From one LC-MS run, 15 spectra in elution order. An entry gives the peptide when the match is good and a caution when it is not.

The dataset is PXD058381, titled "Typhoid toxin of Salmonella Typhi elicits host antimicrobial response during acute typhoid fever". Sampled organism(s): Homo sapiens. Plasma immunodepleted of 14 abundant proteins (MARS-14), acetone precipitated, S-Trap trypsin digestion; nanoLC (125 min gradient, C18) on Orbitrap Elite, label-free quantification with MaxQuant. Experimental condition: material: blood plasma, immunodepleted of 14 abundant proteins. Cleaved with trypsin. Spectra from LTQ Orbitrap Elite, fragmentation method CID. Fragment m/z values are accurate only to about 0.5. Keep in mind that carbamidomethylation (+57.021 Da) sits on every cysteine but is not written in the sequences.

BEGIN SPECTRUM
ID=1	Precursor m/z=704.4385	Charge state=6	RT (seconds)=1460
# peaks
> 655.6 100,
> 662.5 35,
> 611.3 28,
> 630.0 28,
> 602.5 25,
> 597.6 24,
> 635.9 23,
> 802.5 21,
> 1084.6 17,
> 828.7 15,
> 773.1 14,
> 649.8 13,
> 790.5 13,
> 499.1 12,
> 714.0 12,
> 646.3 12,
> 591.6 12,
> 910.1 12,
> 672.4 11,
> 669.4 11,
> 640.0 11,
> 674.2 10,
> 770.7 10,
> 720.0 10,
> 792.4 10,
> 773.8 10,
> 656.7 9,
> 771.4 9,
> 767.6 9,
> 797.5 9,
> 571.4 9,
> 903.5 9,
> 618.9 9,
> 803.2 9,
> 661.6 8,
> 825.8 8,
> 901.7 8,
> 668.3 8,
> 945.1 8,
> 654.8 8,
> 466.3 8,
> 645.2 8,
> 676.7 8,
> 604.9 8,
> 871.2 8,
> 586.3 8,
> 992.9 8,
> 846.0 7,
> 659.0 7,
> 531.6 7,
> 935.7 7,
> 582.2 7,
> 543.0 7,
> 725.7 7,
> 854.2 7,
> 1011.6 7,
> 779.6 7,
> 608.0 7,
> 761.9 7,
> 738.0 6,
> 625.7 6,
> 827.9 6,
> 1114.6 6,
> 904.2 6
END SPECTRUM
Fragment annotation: y(5) 668.3, y(15)^2+ 992.9, b(5) 582.2, b(9)^2+ 571.4, b(10)^2+ 640.0, b(13)^2+ 827.9
ID: TLDHDRCDQHTDCYSCTANTNDCHWCNDHCVPR at M+1 (confidence 0.60)
Observed mass: 4220.587 Da (M+1 peak)

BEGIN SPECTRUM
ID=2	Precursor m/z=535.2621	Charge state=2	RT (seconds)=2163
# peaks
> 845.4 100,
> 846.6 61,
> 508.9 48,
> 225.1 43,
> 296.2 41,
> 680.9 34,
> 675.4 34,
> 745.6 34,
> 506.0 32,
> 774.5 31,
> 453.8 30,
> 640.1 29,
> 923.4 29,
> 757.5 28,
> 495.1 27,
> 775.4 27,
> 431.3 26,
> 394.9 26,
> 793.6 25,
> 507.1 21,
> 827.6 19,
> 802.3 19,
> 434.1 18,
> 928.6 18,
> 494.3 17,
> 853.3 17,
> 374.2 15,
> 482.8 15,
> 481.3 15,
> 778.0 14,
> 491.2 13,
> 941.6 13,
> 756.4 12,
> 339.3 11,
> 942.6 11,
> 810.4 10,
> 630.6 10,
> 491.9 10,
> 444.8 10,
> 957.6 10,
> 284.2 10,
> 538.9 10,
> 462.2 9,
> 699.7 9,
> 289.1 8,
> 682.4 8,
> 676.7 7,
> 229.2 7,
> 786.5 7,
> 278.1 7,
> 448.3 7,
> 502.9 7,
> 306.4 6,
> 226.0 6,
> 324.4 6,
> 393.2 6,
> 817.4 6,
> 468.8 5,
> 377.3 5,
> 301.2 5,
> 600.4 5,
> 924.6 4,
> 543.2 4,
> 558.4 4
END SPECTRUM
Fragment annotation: y(2) 284.2, y(5) 675.4, y(6) 774.5, y(7) 845.4, y(8)^2+ 491.9, b(2) 225.1, b(3) 296.2, b(7) 786.5, b(8) 923.4, y(4)-H2O 543.2, b(3)-H2O 278.1, b(4)-H2O 377.3, b(5)-H2O 491.2, y(7) isotope 846.6
ID: SHAVNNYHK (confidence 0.99)
Observed mass: 1068.510 Da; Order taken from the database: N5-Y7

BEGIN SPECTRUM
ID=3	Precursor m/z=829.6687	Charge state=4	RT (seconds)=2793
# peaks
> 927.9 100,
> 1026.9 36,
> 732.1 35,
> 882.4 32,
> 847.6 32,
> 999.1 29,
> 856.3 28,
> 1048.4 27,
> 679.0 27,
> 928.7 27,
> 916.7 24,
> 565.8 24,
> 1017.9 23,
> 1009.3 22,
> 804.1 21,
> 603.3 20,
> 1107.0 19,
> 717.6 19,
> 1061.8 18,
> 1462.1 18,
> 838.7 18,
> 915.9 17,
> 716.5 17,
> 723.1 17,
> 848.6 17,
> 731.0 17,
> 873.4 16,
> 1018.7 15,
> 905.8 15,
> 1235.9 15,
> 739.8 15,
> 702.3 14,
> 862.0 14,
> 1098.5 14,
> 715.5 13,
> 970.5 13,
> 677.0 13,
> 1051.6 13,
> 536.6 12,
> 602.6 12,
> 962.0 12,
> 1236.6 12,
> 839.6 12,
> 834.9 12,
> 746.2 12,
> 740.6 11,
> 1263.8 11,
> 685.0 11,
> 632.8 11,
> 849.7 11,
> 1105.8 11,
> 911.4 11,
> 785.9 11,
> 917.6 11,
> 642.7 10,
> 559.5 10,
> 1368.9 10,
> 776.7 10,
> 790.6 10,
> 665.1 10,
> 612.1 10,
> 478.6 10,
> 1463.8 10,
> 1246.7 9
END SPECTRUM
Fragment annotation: y(5) 603.3, y(6) 716.5, y(8) 916.7, y(13)^2+ 732.1, b(7) 838.7, b(11)^2+ 612.1, b(14)^2+ 804.1, b(15)^2+ 847.6, b(16)^2+ 927.9, b(18)^2+ 1026.9, b(19)^2+ 1107.0, y(11)-H2O 1246.7, b(18)-H2O^2+ or y(9) 1017.9, b(7) isotope 839.6, y(8) isotope 917.6
ID: KGHVLFRPTVSQQQSCPTCSTSLLN[+0.9840]GHFK (confidence 0.20); KGHVLFRPTVSQQQSCPTCSTSLLNGHFK at M+1 (confidence 0.15)
Observed mass: 3314.646 Da

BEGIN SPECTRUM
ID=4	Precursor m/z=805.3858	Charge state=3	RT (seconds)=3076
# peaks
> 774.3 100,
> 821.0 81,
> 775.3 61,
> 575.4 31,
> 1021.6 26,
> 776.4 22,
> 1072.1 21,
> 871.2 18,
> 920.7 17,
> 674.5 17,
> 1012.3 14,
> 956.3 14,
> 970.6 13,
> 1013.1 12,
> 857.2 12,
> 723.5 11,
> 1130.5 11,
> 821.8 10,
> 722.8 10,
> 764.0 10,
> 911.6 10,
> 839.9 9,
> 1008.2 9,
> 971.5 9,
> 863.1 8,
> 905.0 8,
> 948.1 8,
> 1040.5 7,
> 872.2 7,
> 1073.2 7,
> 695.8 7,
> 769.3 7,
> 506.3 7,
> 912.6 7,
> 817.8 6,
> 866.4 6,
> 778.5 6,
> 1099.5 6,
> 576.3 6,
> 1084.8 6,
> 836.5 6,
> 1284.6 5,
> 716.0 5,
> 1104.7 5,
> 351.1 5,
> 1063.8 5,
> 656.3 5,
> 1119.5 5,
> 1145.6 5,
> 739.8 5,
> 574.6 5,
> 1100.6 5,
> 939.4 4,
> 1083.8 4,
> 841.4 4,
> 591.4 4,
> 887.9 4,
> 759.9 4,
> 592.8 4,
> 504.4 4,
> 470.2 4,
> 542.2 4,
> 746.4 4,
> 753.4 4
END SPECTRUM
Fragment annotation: y(5) 575.4, y(6) 674.5, y(10) 1099.5, y(12) 1284.6, y(13)^2+ 722.8, y(15)^2+ 821.0, b(6) 774.3, b(8) 970.6, b(9) 1130.5, b(17)^2+ 956.3, b(18)^2+ 1021.6, b(19)^2+ 1072.1, y(6)-H2O 656.3, b(16)-H2O^2+ 911.6, b(18)-H2O^2+ 1012.3, b(7) or b(15)^2+ 871.2, b(16)^2+ or y(17)^2+ 920.7, y(5) isotope 576.3, b(8) isotope 971.5, y(10) isotope 1100.6
ID: RQECSIPVCGQD[-18.0106]QVTVAMTPR (confidence 0.80)
Observed mass: 2413.136 Da

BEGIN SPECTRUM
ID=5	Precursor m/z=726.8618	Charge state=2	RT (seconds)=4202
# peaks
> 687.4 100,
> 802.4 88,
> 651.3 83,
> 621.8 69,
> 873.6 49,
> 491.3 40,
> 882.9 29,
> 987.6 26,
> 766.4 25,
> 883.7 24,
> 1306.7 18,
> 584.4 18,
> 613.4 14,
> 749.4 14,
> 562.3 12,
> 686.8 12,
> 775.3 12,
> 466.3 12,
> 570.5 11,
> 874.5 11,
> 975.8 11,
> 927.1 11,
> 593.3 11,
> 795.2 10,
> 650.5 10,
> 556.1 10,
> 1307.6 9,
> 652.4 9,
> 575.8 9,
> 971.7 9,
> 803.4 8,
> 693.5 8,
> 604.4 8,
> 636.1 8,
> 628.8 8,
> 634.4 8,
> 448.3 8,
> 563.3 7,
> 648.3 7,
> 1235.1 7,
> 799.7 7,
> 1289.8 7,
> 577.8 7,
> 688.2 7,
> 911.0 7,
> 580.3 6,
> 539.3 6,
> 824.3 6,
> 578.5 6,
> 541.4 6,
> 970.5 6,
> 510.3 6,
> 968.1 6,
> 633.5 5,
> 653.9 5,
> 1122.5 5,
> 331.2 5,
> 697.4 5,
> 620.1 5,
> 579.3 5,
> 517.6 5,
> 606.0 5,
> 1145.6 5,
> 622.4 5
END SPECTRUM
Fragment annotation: -
ID: unidentified
Observed mass: 1451.709 Da

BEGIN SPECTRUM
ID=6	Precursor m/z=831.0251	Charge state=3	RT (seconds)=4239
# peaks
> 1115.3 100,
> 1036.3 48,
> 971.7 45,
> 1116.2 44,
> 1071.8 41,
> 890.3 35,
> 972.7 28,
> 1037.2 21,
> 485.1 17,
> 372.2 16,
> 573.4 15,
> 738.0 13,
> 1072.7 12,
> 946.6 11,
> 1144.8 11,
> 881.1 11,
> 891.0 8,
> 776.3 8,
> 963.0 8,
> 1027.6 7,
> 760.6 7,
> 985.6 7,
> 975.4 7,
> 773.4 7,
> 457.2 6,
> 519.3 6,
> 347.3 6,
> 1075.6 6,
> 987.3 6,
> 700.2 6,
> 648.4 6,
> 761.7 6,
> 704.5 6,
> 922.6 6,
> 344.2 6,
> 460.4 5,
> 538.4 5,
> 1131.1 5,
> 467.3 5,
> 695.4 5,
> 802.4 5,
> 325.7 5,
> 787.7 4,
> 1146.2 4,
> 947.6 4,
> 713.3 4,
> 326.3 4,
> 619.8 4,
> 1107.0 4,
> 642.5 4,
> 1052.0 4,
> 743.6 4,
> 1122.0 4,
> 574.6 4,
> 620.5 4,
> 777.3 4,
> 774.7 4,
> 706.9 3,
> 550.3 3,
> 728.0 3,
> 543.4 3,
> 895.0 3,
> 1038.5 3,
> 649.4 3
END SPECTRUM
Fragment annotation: y(4) 519.3, y(6) 776.3, y(8) 946.6, y(9) 1075.6, y(15)^2+ 890.3, y(16)^2+ 971.7, y(17)^2+ 1036.3, y(18)^2+ 1071.8, y(19)^2+ 1115.3, b(5) 550.3, b(6) 713.3, b(13)^2+ 773.4, b(16)^2+ 922.6, b(17)^2+ 987.3, b(19)^2+ 1144.8, y(15)-H2O^2+ 881.1, y(19)-H2O^3+ 738.0, b(6)-H2O 695.4, y(6) isotope 777.3, y(8) isotope 947.6
ID: DFSAEYEED[-18.0106]GKYEGLQEWEGK (confidence 0.35); DFSAEYE[-18.0106]EDGKYEGLQEWEGK (confidence 0.25); DFSAEYEE[-18.0106]DGKYEGLQEWEGK (confidence 0.25)
Observed mass: 2490.053 Da

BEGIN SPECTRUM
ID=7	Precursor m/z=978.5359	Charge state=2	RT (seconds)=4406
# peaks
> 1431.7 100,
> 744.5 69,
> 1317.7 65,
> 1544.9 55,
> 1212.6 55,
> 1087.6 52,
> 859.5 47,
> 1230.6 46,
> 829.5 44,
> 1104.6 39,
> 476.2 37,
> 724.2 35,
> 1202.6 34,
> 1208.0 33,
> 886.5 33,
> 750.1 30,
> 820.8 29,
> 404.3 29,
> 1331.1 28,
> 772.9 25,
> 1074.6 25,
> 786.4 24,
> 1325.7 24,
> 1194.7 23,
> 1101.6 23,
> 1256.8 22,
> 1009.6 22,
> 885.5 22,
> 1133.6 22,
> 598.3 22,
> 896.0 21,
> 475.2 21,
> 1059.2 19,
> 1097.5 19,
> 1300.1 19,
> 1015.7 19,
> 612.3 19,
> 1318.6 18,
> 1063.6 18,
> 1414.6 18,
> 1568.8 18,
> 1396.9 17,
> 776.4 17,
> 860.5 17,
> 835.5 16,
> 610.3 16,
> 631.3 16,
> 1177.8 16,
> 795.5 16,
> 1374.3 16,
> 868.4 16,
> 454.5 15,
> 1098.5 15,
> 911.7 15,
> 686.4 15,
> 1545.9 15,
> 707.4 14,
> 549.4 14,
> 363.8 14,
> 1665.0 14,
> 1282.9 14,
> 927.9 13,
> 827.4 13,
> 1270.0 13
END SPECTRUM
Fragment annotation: y(5) 631.3, y(6) 744.5, y(7) 859.5, y(9) 1101.6, y(10) 1230.6, y(11) 1317.7, y(12) 1431.7, y(13) 1544.9, y(13)^2+ 772.9, y(14)^2+ 829.5, y(15)^2+ 886.5, b(10) 1097.5, b(11) 1212.6, b(12) 1325.7, b(14) 1568.8, b(11)-H2O 1194.7, a(8) 827.4, y(7) isotope 860.5, b(10) isotope 1098.5, y(11) isotope 1318.6, y(13) isotope 1545.9
ID: IANILNSEELDIQDLKK (confidence 0.99)
Observed mass: 1955.057 Da; Order taken from the database: I1-A2, E9-L10, Q13-D14, L15-K17

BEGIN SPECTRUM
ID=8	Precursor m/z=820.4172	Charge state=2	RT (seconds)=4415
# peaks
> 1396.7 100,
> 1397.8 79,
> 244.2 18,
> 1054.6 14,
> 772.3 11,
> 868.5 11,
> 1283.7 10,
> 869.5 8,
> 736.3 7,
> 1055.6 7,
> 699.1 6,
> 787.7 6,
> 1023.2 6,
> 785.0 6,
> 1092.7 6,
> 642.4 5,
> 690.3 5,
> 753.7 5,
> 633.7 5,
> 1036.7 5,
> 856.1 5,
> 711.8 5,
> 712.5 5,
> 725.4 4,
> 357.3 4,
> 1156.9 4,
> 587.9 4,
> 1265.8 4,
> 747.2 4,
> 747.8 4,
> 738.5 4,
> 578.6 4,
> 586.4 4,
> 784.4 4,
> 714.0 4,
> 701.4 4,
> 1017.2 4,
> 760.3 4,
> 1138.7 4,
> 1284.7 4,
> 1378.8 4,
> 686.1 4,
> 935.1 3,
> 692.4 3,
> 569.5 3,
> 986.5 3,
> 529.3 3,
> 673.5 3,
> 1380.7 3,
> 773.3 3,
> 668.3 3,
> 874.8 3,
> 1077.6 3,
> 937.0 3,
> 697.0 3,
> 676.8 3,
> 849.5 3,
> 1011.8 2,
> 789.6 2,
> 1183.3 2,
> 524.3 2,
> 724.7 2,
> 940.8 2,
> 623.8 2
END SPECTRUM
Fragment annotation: y(2) 244.2, y(3) 357.3, y(5) 586.4, y(6) 772.3, b(6) 712.5, b(8) 868.5, b(9) 1054.6, b(11) 1283.7, b(12) 1396.7, b(12)-H2O 1378.8, y(6) isotope 773.3, b(9) isotope 1055.6, b(11) isotope 1284.7, b(12) isotope 1397.8
ID: SITCIHGVWTQLPQ (confidence 0.99)
Observed mass: 1638.820 Da; Order taken from the database: S1-H6, G7-V8, T10-Q11, P13-Q14

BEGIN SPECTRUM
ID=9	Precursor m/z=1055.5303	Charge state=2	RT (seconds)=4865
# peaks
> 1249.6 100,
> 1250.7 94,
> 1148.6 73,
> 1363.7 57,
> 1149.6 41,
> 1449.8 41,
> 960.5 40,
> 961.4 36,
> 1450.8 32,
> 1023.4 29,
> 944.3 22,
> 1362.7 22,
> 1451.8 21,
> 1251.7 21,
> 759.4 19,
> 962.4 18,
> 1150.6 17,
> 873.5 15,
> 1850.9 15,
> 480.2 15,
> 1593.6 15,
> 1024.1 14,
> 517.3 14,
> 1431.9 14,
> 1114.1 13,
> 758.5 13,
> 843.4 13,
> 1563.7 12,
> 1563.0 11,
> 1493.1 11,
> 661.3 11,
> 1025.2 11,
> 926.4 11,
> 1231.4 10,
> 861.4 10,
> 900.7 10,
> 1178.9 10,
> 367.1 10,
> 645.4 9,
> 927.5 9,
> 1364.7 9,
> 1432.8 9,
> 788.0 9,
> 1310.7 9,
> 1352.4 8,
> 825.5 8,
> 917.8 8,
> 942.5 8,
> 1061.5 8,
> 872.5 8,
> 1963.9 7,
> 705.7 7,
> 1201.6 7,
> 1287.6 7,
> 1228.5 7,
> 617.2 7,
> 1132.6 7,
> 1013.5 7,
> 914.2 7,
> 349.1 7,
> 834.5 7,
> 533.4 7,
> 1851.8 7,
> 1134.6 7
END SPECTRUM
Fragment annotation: y(5) 517.3, y(6) 645.4, y(7) 758.5, y(8) 873.5, y(9) 960.5, y(10) 1061.5, y(11) 1148.6, y(12) 1249.6, y(13) 1362.7, y(14) 1449.8, y(15) 1563.0, b(6) 661.3, b(8) 861.4, b(9) 962.4, b(15) 1593.6, b(18) 1850.9, b(19) 1963.9, y(9)-H2O 942.5, b(8)-H2O 843.4, b(9)-H2O 944.3, b(11)-H2O 1132.6, y(11) isotope 1149.6, y(12) isotope 1250.7, y(14) isotope 1450.8, b(18) isotope 1851.8
ID: YED[-18.0106]GTLSLTSTSDLQSGIIK (confidence 0.50); YEDGT[-18.0106]LSLTSTSDLQSGIIK (confidence 0.25); YE[-18.0106]DGTLSLTSTSDLQSGIIK (confidence 0.10)
Observed mass: 2109.046 Da

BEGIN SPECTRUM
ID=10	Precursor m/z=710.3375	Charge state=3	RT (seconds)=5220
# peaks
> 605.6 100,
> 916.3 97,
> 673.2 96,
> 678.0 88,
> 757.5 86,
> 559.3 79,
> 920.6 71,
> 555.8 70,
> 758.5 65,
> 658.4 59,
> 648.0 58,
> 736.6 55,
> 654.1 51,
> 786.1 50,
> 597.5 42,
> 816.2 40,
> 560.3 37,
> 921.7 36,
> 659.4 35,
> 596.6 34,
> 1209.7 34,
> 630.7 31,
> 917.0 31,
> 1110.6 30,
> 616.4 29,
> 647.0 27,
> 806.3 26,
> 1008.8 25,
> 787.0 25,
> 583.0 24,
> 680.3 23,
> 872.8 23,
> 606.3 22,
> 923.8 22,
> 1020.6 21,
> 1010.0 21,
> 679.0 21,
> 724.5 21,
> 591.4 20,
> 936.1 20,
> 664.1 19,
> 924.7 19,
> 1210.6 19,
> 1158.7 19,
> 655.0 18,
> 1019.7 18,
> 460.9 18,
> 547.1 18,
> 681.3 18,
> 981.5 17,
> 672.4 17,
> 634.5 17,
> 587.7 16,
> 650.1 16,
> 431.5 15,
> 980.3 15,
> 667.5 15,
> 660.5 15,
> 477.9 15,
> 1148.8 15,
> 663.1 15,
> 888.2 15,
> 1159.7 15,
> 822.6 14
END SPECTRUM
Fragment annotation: -
ID: no reliable match
Observed mass: 2127.991 Da

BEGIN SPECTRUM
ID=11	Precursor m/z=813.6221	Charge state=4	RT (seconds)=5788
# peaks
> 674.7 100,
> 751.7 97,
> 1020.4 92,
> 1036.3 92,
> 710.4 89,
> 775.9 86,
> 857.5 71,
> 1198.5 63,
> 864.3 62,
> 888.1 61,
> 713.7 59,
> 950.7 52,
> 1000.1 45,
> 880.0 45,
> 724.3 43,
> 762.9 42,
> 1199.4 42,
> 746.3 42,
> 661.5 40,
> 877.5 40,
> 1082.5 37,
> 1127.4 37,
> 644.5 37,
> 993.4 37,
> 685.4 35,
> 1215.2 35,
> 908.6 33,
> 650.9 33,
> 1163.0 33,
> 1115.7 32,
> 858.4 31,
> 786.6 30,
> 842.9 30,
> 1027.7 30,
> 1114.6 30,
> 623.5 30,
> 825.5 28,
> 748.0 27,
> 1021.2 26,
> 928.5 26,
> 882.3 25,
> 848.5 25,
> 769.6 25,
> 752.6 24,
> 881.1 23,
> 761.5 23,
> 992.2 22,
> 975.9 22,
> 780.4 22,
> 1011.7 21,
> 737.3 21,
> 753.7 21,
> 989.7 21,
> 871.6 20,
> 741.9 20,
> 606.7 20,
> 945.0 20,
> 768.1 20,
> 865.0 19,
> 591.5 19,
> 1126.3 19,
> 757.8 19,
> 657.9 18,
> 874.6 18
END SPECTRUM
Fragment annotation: y(4) 623.5, y(5) 710.4, y(6) 857.5, y(7) 928.5, y(9) 1114.6, b(14)^2+ 864.3, b(18)^2+ 1020.4, b(20)^2+ 1127.4, b(21)^2+ 1163.0, b(22)^2+ 1198.5, y(6) isotope 858.4
ID: DGWHSWPIAHQWPQGPSAVDAAFSW[+31.9898]EEK (confidence 0.30)
Observed mass: 3250.459 Da

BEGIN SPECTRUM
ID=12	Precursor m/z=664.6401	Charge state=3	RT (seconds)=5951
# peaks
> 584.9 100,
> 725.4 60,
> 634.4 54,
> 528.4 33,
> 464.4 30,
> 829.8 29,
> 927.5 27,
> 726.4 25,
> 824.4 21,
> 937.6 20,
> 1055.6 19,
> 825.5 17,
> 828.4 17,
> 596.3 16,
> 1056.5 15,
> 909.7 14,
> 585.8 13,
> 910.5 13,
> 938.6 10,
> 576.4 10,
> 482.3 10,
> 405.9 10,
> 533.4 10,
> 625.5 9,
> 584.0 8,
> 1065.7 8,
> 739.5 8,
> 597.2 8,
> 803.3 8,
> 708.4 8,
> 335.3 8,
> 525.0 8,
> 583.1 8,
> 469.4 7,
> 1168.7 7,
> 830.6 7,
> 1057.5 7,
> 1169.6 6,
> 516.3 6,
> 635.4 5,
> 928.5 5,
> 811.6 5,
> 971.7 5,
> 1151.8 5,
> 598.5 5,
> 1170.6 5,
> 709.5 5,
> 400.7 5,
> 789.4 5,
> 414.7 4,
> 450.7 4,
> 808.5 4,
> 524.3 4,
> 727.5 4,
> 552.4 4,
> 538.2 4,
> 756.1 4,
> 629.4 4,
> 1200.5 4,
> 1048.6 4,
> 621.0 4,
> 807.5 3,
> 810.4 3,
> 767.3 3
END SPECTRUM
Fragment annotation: y(2) 335.3, y(3) 482.3, y(4) 596.3, y(5) 725.4, y(6) 824.4, y(7) 937.6, y(7)^2+ 469.4, y(8) 1065.7, y(8)^2+ 533.4, y(9)^2+ 583.1, b(7) 828.4, b(7)^2+ 414.7, b(8) 927.5, b(8)^2+ 464.4, b(9) 1055.6, b(9)^2+ 528.4, b(10) 1168.7, b(10)^2+ 584.9, b(11)^2+ 634.4, b(13)^2+ 756.1, b(14)^2+ 829.8, b(15)^2+ 909.7, y(5)-NH3 708.4, y(6)-NH3 807.5, y(8)-NH3 1048.6, b(4)-H2O 538.2, b(7)-H2O 810.4, b(11)-H2O^2+ 625.5, y(4) isotope 597.2, y(5)-NH3 isotope 709.5, y(5) isotope 726.4, b(8) isotope 928.5, y(7) isotope 938.6, b(9) isotope 1056.5, b(10) isotope 1169.6
ID: [+27.9949]-HQDFNSAVQLVENFCR (confidence 0.90)
Observed mass: 1990.898 Da; Order taken from the database: H1-A7

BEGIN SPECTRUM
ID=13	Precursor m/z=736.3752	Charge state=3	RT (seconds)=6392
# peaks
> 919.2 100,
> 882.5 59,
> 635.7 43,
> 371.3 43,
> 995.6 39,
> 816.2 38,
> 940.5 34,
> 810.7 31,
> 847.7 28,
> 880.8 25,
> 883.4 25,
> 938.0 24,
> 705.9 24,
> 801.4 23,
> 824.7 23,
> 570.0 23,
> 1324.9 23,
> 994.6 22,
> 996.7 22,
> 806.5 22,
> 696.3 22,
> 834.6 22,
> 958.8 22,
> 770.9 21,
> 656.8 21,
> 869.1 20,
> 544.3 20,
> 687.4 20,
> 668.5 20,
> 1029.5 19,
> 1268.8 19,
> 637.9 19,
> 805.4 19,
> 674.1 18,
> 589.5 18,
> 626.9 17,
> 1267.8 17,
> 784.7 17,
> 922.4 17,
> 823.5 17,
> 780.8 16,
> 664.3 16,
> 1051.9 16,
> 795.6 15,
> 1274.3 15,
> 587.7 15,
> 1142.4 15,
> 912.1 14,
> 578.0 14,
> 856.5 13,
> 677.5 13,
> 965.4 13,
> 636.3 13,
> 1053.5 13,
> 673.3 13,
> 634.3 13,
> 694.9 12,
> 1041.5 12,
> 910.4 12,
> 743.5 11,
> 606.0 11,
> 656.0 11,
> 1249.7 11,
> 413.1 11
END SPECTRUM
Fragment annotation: y(3) 371.3, y(6) 696.3, y(8) 940.5, y(9) 1053.5, y(12)^2+ 705.9, y(13)^2+ 770.9, y(14)^2+ 834.6, b(6) 668.5, b(9) 1041.5, b(10)^2+ 578.0, b(11) 1267.8, b(11)^2+ 634.3, b(16)^2+ 919.2, y(8)-H2O 922.4
ID: ALEILQEEDLIDED[-18.0106]DIPVR (confidence 0.45); ALEILQEEDLIDEDD[-18.0106]IPVR (confidence 0.40)
Observed mass: 2206.104 Da

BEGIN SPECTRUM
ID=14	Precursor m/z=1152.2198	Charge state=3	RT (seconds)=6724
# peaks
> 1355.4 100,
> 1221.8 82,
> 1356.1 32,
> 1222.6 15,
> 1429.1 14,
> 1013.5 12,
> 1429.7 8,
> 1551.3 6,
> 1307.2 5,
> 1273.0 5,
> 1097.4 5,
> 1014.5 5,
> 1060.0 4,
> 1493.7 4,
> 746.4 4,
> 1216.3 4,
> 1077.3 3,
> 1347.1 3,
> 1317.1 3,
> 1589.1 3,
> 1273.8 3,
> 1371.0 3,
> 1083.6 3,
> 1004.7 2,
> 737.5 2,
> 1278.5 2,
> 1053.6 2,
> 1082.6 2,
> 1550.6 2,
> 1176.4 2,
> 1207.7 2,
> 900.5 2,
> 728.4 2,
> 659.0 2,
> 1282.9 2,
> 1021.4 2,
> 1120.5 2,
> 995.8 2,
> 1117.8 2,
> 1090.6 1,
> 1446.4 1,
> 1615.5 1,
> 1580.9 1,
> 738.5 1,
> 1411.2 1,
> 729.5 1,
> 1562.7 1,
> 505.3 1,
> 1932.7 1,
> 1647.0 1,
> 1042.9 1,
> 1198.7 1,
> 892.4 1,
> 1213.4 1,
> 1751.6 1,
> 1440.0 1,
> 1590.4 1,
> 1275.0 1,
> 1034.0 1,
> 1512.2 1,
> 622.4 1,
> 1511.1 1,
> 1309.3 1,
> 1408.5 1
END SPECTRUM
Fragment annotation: y(22)^2+ 1221.8, y(23)^2+ 1278.5, y(25)^2+ 1355.4, y(26)^2+ 1429.1, y(27)^2+ 1493.7, y(28)^2+ 1550.6, b(9) 1013.5, b(29)^2+ 1589.1, b(30)^3+ 1097.4, a(10) 1082.6, b(9) isotope 1014.5
ID: LLQDEFPGIPSPLDAAVECHRGECQAEGVLF (confidence 0.90)
Observed mass: 3453.638 Da; Order taken from the database: L1-Q3, P7-G8, P10-V29

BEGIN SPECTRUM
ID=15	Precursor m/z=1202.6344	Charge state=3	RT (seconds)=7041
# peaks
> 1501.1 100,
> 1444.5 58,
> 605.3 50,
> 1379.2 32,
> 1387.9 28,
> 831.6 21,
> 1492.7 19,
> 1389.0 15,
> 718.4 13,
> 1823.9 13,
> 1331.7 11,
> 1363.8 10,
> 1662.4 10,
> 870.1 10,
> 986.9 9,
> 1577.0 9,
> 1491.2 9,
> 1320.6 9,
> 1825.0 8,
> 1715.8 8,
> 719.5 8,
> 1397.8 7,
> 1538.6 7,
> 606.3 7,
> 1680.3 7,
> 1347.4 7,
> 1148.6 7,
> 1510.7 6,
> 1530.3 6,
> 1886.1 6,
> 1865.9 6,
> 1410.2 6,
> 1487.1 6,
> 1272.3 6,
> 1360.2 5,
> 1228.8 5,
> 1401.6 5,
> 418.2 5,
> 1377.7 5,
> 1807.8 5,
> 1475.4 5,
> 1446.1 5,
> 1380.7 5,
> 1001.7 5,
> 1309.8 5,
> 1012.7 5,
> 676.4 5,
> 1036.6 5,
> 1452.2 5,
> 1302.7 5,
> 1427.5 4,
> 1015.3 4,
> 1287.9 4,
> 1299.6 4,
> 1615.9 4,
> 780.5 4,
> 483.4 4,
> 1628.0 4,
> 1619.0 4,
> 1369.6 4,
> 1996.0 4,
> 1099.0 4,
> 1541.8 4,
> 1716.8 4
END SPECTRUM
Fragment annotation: y(5) 605.3, y(6) 718.4, y(7) 831.6, y(9) 1001.7, y(10) 1148.6, y(12) 1363.8, y(15)^2+ 870.1, y(18)^2+ 1012.7, y(26)^2+ 1410.2, b(13) 1397.8, b(19) 1996.0, b(24)^2+ 1302.7, b(26)^2+ 1387.9, b(27)^2+ 1444.5, b(28)^2+ 1501.1, b(13)-NH3 1380.7, b(28)-NH3^2+ 1492.7, b(26)-H2O^2+ or b(26)-NH3^2+ 1379.2, y(5) isotope 606.3, y(6) isotope 719.5
ID: LEVANMQAELVAKPSVSVEFVTNM[+15.9949]GIIIPDFAR at M+1 (confidence 0.90)
Observed mass: 3604.881 Da (M+1 peak); Order taken from the database: L1-Q7, A8-K13, P14-S15, V16-V18, F20-V21, T22-N23, G25-I26, P29-R33